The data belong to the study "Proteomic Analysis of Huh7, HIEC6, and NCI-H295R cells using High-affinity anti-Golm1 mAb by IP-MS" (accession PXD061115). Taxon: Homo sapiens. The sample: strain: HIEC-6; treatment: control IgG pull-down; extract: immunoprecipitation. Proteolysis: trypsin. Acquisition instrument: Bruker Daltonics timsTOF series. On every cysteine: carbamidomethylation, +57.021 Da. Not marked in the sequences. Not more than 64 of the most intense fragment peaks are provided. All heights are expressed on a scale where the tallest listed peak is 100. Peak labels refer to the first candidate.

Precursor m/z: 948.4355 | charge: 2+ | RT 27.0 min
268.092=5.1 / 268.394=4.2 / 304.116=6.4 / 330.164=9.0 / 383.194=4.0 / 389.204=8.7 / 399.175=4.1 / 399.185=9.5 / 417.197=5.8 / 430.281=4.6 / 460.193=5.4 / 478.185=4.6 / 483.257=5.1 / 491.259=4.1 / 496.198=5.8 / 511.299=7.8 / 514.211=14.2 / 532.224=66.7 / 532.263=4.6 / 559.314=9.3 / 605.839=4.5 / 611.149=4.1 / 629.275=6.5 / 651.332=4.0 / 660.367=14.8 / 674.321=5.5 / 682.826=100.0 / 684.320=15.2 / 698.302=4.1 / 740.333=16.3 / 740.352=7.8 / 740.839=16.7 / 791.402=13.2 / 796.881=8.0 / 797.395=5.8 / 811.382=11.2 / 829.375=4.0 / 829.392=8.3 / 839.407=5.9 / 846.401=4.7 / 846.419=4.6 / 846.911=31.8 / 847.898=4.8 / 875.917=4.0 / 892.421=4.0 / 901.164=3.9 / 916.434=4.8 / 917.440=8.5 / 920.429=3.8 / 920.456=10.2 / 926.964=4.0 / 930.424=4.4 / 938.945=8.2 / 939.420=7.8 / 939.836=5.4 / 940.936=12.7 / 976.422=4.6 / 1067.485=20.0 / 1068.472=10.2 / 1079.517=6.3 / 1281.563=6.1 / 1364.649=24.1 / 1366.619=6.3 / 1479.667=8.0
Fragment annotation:
430.281  y_4
559.314  y_5 +E
660.367  y_6 +T
791.402  y_7 +M
920.456  y_8 +E
1067.485  y_9 +M[+15.9949]
1364.649  y_12 +PSL
682.826  y_12++
1479.667  y_13 +D
740.352  y_13++
796.881  y_14++ +L
304.116  b_3 +DST
417.197  b_4 +L
532.224  b_5 +D
629.275  b_6 +P
829.392  b_8 +SL
976.422  b_9 +M[+15.9949]
674.321  y_12-NH3++
399.185  b_4-H2O
514.211  b_5-H2O
698.302  b_7-H2O
811.382  b_8-H2O
389.204  a_4
916.434  prec-CH4SO++
939.420  prec-H2O++
330.164  int TLD
Leading candidate: DSTLDPSLM[+15.9949]EMTEAALR - 99%
Calculated monoisotopic mass: 1894.8652 Da
Precursor mass error: -4.6 ppm
Share of listed intensity explained: 60%
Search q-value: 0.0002
Source protein: Alkaline phosphatase, placental type (ALPP, P05187)
Residues: 303-319
Protein's organism: Homo sapiens
Precursor neutral mass: 1894.856 Da